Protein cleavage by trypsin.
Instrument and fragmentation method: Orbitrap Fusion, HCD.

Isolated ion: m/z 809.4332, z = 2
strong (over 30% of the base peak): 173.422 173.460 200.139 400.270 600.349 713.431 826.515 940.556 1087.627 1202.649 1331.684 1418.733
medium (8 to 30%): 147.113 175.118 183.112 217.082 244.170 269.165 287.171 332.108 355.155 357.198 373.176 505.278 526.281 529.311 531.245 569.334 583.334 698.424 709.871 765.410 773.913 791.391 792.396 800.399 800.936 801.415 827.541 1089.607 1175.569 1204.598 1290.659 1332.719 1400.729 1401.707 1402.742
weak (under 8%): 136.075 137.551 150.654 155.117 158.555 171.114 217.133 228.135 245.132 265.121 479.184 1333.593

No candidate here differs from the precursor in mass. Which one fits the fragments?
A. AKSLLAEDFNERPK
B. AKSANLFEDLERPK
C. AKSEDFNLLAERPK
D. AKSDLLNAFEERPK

Answer: C

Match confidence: secure, 99%
Annotation:
147.113: y1
244.170: y2
400.270: y3
529.311: y4
600.349: y5
713.431: y6
826.515: y7
940.556: y8
1087.627: y9
1202.649: y10
1331.684: y11
1418.733: y12
709.871: y12(2+)
773.913: y13(2+)
200.139: b2
287.171: b3
531.245: b5
1400.729: y12-18
1401.707: y12-17
765.410: y13-17(2+)
183.112: b2-17
269.165: b3-18
217.082: internal SE
228.135: internal NL
332.108: internal SED